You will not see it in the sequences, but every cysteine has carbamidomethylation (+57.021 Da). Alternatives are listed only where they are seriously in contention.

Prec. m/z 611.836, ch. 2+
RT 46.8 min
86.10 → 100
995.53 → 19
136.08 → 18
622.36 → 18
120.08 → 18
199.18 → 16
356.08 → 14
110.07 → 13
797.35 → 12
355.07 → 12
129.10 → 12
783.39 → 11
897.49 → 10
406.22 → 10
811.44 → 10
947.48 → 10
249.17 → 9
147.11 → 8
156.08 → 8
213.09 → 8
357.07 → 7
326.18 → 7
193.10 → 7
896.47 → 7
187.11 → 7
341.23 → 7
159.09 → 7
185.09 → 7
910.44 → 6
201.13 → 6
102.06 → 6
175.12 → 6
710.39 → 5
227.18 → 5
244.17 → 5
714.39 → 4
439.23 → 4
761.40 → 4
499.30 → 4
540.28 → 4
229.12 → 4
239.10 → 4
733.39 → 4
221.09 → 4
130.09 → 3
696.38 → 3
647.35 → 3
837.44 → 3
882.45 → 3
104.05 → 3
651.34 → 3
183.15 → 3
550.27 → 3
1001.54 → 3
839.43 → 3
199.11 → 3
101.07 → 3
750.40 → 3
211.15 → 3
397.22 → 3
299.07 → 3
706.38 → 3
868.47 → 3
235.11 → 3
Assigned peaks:
* 86.10 = immonium L/I
* 101.07 = immonium Q
* 120.08 = immonium F
* 129.10 = y1-18
* 130.09 = y1-17
* 147.11 = y1
* 185.09 = a2
* 213.09 = b2
* 244.17 = y2
* 326.18 = b3
* 341.23 = y3
* 622.36 = y6
* 733.39 = y7-17
* 882.45 = b8
* 897.49 = y8
Best match: DPIFQPPSPPK
Match confidence: almost certain, 99%
Alternative assignments: n/a
Mods: none; Chemical formula: C58H87N13O16; Theoretical neutral mass: 1221.6394 Da; Source protein: Folylpolyglutamate synthase, mitochondrial (FPGS, Q05932); Organism: Homo sapiens; Precursor neutral mass: 1221.657 Da; Residues whose order the peaks leave open: D1-P2, F4-Q5, P6-S8

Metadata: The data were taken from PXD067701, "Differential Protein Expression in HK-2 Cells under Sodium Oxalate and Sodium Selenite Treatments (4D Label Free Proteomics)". Biological source: Homo sapiens. Conditions of this sample: strain: HK-2; material: cells. The peptides come from proteins digested with trypsin. Precursors were fragmented using HCD; instrument: Q Exactive.